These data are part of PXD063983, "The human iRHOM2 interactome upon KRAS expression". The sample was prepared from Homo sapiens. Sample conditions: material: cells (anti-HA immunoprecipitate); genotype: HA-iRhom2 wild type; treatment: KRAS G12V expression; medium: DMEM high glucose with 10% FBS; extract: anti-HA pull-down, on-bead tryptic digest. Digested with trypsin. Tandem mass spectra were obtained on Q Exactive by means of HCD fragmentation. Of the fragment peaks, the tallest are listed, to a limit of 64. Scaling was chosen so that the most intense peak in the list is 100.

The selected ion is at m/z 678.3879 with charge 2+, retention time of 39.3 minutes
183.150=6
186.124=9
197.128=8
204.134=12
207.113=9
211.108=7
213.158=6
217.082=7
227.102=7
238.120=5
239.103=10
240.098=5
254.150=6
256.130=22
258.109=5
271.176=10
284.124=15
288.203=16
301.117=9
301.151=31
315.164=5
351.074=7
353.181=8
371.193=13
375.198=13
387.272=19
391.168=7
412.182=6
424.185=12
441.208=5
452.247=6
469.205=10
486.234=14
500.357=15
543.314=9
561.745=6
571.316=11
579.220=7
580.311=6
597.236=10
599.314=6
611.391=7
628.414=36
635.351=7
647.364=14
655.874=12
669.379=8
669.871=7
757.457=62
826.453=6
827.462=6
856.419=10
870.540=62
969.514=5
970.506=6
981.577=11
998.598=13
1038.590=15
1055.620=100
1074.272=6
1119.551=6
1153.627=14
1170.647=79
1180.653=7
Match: (cam)-KDGQIEQLVLR
Certainty: fairly high, 85%
Modifications: carbamidomethylation on the N-terminus
Elemental formula: C58H102N18O19
Calculated monoisotopic mass: 1354.7569 Da
Error: +3.2 ppm
Share of listed intensity explained: 69%
Bonds covered: 9 of 10
Species: Homo sapiens
Order not fixed by the main ion series: L10-R11
Interpreted peaks: 186.12 = b1, 213.16 = internal LV, 240.10 = internal EQ-H2O, 258.11 = internal EQ, 271.18 = y2-NH3, 284.12 = b2-NH3, 288.20 = y2, 301.15 = b2, 353.18 = internal QIE-H2O, 371.19 = internal QIE, 387.27 = y3, 469.21 = b4-NH3, 486.23 = b4, 500.36 = y4, 571.32 = a5, 599.31 = b5, 611.39 = y5-NH3, 628.41 = y5, 669.38 = prec-H2O++, 669.87 = prec-NH3++, 757.46 = y6, 856.42 = b7, 870.54 = y7, 981.58 = y8-NH3, 998.60 = y8, 1038.59 = y9-NH3, 1055.62 = y9, 1153.63 = y10-NH3, 1170.65 = y10